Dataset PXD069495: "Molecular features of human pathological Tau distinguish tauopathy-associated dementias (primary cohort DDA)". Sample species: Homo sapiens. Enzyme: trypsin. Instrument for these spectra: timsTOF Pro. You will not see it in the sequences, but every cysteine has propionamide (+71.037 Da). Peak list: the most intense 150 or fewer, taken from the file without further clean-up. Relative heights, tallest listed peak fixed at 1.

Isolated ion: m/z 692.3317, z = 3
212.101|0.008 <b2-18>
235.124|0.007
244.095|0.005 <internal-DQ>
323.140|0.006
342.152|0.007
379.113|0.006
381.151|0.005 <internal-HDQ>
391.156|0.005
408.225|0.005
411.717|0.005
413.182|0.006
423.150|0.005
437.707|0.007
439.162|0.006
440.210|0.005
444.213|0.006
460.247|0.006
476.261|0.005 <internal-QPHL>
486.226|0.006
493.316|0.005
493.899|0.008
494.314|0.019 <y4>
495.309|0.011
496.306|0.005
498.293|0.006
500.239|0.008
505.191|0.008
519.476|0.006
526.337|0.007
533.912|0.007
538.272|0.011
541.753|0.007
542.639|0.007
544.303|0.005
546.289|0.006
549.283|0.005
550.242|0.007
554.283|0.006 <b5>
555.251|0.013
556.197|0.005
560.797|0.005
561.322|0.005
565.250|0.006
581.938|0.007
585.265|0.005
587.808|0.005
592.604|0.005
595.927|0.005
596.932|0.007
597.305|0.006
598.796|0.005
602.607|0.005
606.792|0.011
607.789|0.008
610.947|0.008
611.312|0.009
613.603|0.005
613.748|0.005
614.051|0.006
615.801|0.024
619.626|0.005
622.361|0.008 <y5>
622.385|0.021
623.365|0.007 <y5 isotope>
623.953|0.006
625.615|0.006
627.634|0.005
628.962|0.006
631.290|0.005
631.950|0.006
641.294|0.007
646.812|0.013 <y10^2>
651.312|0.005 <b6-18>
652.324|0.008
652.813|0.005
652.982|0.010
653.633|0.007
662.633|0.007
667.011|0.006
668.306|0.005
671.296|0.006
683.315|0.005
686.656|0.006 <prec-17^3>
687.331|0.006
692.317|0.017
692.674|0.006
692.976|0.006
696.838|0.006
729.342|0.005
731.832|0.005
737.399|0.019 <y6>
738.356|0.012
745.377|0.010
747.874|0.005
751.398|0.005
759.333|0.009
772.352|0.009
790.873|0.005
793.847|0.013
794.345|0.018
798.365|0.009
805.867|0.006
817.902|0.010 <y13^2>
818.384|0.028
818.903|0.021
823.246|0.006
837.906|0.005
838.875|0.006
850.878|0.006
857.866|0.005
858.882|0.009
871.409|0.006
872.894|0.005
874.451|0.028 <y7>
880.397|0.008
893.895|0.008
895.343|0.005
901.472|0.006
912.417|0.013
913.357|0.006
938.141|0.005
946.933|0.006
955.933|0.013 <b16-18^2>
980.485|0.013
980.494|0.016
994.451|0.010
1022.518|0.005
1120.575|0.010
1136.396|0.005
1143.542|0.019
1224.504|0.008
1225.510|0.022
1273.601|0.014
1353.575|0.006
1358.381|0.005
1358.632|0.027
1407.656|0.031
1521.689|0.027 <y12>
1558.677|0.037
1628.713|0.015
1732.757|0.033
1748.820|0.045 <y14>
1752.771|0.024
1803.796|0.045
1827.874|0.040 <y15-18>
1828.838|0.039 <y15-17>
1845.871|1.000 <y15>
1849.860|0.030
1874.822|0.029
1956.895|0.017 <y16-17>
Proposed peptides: {"TQPNLDNCPFHDQPHLK": "90%"}
Calculated mass: 2073.9691 Da
Mass error: +2.0 ppm
Protein: Cystatin-C (CST3, P01034)
Residues: 102-118
Species: Homo sapiens
Observed mass: 2073.973 Da
Residues whose order the peaks leave open: T1-Q2, D6-N7, C8-F10, P14-K17